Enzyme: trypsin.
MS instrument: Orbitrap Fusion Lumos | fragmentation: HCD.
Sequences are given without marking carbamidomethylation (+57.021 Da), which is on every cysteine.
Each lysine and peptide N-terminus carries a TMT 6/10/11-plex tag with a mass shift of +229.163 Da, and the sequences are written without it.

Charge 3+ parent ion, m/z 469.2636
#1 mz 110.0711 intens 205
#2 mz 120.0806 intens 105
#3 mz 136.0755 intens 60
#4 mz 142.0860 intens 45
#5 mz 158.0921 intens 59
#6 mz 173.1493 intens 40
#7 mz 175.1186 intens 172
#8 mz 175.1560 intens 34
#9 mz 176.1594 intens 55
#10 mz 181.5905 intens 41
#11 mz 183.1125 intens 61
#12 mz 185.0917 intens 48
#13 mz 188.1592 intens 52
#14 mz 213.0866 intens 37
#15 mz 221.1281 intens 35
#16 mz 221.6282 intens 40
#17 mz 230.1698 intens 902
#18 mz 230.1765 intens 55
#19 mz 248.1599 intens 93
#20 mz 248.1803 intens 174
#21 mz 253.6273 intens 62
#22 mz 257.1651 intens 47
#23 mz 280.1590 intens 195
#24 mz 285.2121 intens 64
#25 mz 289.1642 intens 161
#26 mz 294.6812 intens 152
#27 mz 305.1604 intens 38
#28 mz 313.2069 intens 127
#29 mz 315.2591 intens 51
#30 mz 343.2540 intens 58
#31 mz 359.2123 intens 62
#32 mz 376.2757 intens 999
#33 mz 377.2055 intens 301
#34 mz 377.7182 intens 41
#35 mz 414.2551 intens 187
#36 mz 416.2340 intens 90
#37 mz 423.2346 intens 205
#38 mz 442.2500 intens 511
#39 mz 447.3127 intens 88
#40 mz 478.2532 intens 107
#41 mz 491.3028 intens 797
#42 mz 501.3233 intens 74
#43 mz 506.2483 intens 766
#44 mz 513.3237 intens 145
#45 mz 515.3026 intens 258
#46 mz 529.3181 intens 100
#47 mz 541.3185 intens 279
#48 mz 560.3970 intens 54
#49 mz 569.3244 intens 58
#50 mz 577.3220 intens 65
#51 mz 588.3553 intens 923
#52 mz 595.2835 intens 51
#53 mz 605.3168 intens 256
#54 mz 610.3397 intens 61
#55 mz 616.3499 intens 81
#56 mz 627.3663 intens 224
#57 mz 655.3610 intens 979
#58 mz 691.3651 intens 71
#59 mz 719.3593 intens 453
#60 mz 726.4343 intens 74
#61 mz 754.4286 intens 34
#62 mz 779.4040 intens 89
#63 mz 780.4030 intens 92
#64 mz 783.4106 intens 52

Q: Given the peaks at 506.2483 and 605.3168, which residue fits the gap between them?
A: Gap: 99.0685 | Match: valine (V) | Residue mass: 99.0684

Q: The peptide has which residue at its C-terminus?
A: Lysine (K)

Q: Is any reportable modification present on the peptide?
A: Yes. Modification list: oxidation on M1.

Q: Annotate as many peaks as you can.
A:
376.2757  y1
491.3028  y2
588.3553  y3
294.6812  y3(2+)
377.2055  b1
506.2483  b2
605.3168  b3
719.3593  b4
442.2500  b2-64
541.3185  b3-64
655.3610  b4-64
754.4286  b5-64
478.2532  a2
577.3220  a3
691.3651  a4
185.0917  PD-28 internal
213.0866  PD internal
230.1698  intact tag

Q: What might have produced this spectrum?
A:
* M(ox)EVNVPDK: 99%